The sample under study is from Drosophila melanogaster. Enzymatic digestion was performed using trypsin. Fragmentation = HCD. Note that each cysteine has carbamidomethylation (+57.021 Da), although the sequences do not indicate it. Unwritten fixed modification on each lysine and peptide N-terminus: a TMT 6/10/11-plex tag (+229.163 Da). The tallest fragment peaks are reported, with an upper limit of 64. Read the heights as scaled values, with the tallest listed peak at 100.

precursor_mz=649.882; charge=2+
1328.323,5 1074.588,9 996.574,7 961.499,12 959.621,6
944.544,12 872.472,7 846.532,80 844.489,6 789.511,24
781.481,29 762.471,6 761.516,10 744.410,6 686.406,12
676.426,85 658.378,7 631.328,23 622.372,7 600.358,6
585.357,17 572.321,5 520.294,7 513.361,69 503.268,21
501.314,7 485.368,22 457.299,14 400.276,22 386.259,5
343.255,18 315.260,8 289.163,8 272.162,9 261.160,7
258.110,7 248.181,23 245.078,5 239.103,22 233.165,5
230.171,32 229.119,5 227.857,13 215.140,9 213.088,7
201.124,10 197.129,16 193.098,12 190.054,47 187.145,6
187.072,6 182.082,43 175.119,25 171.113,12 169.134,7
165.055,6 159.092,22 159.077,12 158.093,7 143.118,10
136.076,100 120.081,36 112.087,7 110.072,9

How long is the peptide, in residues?
10 residues long.

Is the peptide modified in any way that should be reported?
No modification to report.

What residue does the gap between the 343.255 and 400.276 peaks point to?
Taking the difference yields 57.021, in agreement with glycine (G), residue mass 57.021.

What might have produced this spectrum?
LGLYLGLTGY
Confidence: confident

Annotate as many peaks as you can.
182.082 -> y1 +Y | 239.103 -> y2 +G | 343.255 -> b1 +L | 400.276 -> b2 +G | 513.361 -> b3 +L | 676.426 -> b4 +Y | 789.511 -> b5 +L | 846.532 -> b6 +G | 959.621 -> b7 +L | 315.260 -> a1 | 485.368 -> a3 | 761.516 -> a5 | 143.118 -> GL-CO internal | 159.077 -> TG internal | 171.113 -> GL internal | 187.145 -> LT-CO internal | 197.129 -> LT-H2O internal | 215.140 -> LT internal | 272.162 -> GLT internal | 136.076 -> imm Y | 230.171 -> tag ion

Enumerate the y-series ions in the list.
y1 and y2.

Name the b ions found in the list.
b1, b2, b3, b4, b5, b6 and b7.